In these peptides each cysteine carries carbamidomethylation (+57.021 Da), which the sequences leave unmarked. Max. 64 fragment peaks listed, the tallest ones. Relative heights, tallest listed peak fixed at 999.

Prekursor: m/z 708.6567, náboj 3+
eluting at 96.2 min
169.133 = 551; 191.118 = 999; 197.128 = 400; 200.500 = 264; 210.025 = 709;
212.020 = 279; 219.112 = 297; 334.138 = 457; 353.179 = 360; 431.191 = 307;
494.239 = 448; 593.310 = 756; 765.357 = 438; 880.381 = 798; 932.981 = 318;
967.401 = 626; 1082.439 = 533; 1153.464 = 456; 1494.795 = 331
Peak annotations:
mz,ion
169.133,PV-CO internal
191.118,a2
197.128,PV internal
219.112,b2
334.138,b3
431.191,b4
494.239,y4
593.310,y5
765.357,y7
880.381,y8
967.401,y9
1082.439,y10
1153.464,y11
Peptide call: AFDPVPATTAADSN(+0.98)GDVSTMR
Probability: 0.99
Lower-ranked matches: n/a
Elemental formula: C88H138N24O35S
Calculated monoisotopic mass: 2122.9477 Da
Precursor mass error: +0.3 ppm
Intensity explained: 76%
Backbone bonds with an ion: 10 of 20
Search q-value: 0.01
Residues the ladder does not order: A1-F2, V5-A10, G15-D16, S18-R21

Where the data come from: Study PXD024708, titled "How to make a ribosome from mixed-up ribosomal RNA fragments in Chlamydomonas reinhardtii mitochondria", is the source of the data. Sample source (organism): Chlamydomonas reinhardtii. Protein cleavage by trypsin. Recorded on Q Exactive.